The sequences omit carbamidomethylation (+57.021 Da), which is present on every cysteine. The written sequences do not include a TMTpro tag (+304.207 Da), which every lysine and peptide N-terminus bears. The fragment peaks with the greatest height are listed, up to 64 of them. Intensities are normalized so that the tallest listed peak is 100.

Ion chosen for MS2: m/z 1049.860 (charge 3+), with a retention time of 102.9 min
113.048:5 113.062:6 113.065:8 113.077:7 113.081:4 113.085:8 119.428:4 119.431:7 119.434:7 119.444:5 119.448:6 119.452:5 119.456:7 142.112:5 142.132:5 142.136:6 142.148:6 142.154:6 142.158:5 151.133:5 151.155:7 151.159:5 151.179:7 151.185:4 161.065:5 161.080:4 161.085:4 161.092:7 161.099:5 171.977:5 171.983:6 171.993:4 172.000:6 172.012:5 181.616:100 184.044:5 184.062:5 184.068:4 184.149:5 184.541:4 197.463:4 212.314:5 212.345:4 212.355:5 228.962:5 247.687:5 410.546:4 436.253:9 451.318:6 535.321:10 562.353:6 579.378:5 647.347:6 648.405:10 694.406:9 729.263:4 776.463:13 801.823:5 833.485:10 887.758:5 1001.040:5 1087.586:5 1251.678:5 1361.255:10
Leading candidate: MVIQGPSS(+79.97)PQGEAMVTDVLEDQK, 0.65 / MVIQGPS(+79.97)SPQGEAMVTDVLEDQK, 0.20
Localization is not certain.
Protein: TP53-binding protein 1 (TP53BP1, Q12888)
Interpreted peaks (first sequence): 436.253 b1; 451.318 y1; 535.321 b2; 562.353 y2-NH3; 579.378 y2; 648.405 b3; 694.406 y3; 776.463 b4; 833.485 b5; 1251.678 y8

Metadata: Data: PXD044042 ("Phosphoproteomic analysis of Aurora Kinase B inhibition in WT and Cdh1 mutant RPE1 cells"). The sample originates from Homo sapiens. The sample: strain: RPE1; material: cells; tmt mix: wild type and Cdh1 mutant, barasertib and untreated. The peptides come from proteins digested with trypsin. How were the spectra acquired? On Orbitrap Eclipse, using HCD.